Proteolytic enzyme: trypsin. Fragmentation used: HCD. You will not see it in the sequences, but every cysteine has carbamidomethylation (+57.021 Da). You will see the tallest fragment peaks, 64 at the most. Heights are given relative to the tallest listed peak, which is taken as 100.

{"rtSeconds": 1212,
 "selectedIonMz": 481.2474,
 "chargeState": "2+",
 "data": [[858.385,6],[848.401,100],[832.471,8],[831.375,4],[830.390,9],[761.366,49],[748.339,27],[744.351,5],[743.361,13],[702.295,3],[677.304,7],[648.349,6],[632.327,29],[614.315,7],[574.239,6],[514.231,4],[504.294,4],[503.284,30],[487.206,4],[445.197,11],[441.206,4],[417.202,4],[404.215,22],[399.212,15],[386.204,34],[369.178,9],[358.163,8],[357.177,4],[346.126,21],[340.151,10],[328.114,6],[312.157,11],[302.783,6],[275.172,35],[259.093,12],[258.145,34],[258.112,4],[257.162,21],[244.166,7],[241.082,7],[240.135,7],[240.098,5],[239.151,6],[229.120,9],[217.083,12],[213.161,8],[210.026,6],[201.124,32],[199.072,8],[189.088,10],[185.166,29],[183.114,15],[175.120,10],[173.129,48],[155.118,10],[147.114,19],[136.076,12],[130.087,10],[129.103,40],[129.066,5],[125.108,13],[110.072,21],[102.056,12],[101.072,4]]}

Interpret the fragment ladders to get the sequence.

Converting the precursor at m/z 481.2474 (2+) to neutral mass gives 960.480 Da.

The y series is read from the C-terminus and starts from water plus a proton (19.018):
y1 147.114: +128.096 = K
y2 275.172: +128.058 = Q
y3 404.215: +129.043 = E
y4 503.284: +99.069 = V
y5 632.327: +129.043 = E
y6 761.366: +129.039 = E
y7 848.401: +87.035 = S
Intact peptide (MH+) less the final y ion: 113.09 = L/I

So the match is LSEEVEQK, and its mass works out to 960.476 Da. Telling L from I takes more than these masses.

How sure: 99%
Fragment ions:
y7	848.401
y6	761.366
a2	173.129
y1-H2O	129.103
y2	275.172
y2-NH3	258.145
y3-H2O	386.204
b2	201.124
y4	503.284
y5	632.327
y3	404.215
int(SEE)	346.126
y2-H2O	257.162
y1	147.114
b2-H2O	183.114
y6-H2O	743.361
immonium E	102.056
int(EE)	259.093
int(SE)	217.083
b3-H2O	312.157
int(SEEV)	445.197
y1-NH3	130.087
int(EEV-H2O)	340.151
int(SE-CO)	189.088
y7-H2O	830.390
int(EV)	229.120
int(EEV)	358.163
int(SE-H2O)	199.072
int(EE-H2O)	241.082
y5-H2O	614.315
int(SEE-H2O)	328.114
y7-NH3	831.375
int(VEQ)	357.177
int(EEVE)	487.206
immonium Q	101.072